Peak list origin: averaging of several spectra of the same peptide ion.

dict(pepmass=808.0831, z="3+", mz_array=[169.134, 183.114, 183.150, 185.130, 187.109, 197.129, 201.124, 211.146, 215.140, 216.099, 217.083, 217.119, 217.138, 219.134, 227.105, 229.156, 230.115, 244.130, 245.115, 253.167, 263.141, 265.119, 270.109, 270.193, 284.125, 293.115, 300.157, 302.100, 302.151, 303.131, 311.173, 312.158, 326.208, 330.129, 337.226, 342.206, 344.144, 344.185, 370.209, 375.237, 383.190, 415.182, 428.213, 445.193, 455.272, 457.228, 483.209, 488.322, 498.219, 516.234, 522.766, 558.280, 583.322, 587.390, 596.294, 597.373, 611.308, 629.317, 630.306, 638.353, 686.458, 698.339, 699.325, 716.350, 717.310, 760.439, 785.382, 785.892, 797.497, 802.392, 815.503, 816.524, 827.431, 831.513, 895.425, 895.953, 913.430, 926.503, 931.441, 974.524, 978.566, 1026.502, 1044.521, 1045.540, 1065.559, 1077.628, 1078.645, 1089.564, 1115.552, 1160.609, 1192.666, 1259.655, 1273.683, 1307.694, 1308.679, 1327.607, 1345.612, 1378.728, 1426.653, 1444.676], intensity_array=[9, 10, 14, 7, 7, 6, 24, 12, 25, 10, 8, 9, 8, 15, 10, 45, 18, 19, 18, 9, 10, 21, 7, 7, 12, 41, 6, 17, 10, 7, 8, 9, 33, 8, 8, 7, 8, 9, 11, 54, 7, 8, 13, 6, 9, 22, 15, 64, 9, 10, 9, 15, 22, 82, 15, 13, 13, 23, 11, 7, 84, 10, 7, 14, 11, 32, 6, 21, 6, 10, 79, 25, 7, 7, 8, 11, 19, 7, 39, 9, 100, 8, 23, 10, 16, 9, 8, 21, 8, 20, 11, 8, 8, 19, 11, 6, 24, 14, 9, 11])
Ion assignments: LA internal 185.130 | a2 201.124 | SQ internal 216.099 | DT internal 217.083 | y2 219.134 | VY internal 263.141 | YE-CO internal 265.119 | LR internal 270.193 | YE internal 293.115 | LAD internal 300.157 | ADD internal 302.100 | SSQ internal 303.131 | DDV internal 330.129 | b3 342.206 | DLD internal 344.144 | y3 375.237 | LADD internal 415.182 | QLAD internal 428.213 | DLDT internal 445.193 | b4 457.228 | y4 488.322 | b5 558.280 | y5 587.390 | b6-H2O 611.308 | b6 629.317 | y6 686.458 | b7-H2O 698.339 | b7 716.350 | y7-H2O 797.497 | y7 815.503 | b9-H2O 913.430 | b9 931.441 | y8 978.566 | b10 1044.521 | b10 isotope 1045.540 | y9 1077.628 | y9 isotope 1078.645 | b11 1115.552 | y10 1192.666 | y11 1307.694 | y11 isotope 1308.679 | b13-H2O 1327.607 | b13 1345.612 | y12 1378.728 | b14 1444.676
Interpretation: LDLDTASSQLADDVYEVVLRVT (confidence 0.99)
Mods: none
Calculated mass: 2421.2275 Da
Share of listed intensity explained: 59%
Backbone bonds with an ion: 17 of 21
From protein: Protein-export protein SecB (secB, P0AG86)
Order not fixed by the main ion series: L1-L3, S8-Q9, V21-T22

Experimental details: The sample was prepared from Escherichia coli. Frag. method: HCD.